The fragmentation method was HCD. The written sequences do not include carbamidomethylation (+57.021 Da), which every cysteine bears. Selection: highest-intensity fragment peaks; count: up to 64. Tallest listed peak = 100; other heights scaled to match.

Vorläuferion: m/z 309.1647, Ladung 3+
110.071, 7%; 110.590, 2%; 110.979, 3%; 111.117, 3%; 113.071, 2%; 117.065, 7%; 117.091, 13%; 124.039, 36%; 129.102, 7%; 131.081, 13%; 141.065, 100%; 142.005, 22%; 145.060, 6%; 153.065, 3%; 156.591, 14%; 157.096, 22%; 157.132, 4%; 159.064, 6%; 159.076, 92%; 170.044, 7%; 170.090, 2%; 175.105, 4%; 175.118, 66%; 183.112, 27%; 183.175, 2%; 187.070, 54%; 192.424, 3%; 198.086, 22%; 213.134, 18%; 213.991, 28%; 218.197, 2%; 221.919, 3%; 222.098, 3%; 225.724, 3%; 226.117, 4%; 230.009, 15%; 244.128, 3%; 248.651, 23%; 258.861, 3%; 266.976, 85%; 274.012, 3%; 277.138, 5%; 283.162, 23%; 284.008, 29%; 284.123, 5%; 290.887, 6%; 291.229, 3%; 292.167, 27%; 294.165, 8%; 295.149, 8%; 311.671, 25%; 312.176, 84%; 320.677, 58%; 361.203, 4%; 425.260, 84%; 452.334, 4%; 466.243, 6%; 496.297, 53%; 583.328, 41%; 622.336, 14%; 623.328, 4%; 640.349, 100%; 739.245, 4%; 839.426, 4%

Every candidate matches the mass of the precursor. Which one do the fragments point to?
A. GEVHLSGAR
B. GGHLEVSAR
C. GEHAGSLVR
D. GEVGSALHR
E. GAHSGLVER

D

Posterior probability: 99%
Annotated peaks:
* 110.071 = imm H
* 117.065 = GS-CO internal
* 129.102 = VG-CO internal
* 145.060 = GS internal
* 156.591 = y_2 2+
* 157.096 = VG internal
* 159.076 = a_2
* 175.118 = y_1
* 187.070 = b_2
* 213.134 = y_3 2+
* 226.117 = VGS-H2O internal
* 244.128 = VGS internal
* 248.651 = y_4 2+
* 283.162 = y_5-H2O 2+
* 292.167 = y_5 2+
* 294.165 = y_2-H2O
* 295.149 = y_2-NH3
* 311.671 = y_6-H2O 2+
* 312.176 = y_2
* 320.677 = y_6 2+
* 361.203 = y_7-H2O 2+
* 425.260 = y_3
* 496.297 = y_4
* 583.328 = y_5
* 622.336 = y_6-H2O
* 623.328 = y_6-NH3
* 640.349 = y_6